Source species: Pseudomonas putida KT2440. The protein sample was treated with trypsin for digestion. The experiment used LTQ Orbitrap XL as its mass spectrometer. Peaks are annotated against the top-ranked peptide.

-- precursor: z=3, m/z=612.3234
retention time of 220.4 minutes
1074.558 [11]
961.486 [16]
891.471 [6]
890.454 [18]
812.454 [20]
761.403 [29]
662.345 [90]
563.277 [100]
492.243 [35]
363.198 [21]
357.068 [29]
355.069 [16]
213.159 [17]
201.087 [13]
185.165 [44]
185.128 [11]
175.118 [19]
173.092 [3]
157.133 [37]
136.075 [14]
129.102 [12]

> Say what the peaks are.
{"y1 +R": 175.12, "y3 +TS": 363.20, "y4 +E": 492.24, "y5 +A": 563.28, "y6 +V": 662.35, "y7 +V": 761.40, "y8 +E": 890.45, "y9 +A": 961.49, "b2 +LV": 213.16, "b10": 1074.56, "a2": 185.17, "internal LA-28": 157.13, "internal AT": 173.09, "internal LA": 185.13, "internal AE": 201.09}

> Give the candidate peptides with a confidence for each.
LVFDNATLAEVVAETSR, probability 0.99